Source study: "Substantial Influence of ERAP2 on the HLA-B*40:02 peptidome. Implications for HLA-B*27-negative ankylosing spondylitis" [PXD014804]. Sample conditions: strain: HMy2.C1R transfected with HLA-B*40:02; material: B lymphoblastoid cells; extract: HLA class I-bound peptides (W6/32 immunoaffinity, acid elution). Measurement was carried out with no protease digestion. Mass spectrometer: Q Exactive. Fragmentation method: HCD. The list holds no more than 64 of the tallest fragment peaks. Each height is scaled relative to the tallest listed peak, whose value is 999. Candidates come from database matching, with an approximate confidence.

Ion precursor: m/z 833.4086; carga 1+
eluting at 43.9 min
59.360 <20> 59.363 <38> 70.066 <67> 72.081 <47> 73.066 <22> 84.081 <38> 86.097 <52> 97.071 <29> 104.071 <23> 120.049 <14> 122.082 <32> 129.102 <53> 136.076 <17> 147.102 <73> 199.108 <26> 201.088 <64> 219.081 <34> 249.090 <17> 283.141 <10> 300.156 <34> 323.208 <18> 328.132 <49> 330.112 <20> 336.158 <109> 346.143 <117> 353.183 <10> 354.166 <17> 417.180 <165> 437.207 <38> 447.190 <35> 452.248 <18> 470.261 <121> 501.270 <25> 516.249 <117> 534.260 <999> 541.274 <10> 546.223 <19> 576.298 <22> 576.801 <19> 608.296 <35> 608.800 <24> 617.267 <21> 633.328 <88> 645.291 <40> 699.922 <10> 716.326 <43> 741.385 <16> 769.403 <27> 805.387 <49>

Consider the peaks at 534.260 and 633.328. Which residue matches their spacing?
Observed difference: 99.068. Matching residue: valine (V). Residue mass: 99.068.

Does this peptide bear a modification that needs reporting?
Yes, the peptide is modified: oxidation on M6.

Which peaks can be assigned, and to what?
336.158 -> y3, 437.207 -> y4, 534.260 -> y5, 633.328 -> y6, 201.088 -> b2, 300.156 -> b3, 645.291 -> b6, 716.326 -> b7, 470.261 -> y5-CH4SO, 516.249 -> y5-H2O, 199.108 -> int(PT), 219.081 -> int(M(ox)A), 249.090 -> int(TM(ox)), 328.132 -> int(PTM(ox)-H2O), 346.143 -> int(PTM(ox)), 417.180 -> int(PTM(ox)A), 70.066 -> P immonium, 72.081 -> V immonium

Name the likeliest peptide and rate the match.
AEVPTM(ox)AV (firm)

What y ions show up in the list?
y3, y4, y5 and y6.

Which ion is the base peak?
m/z 534.260 is y5: the last 5 residues (PTMAV), charge 1+.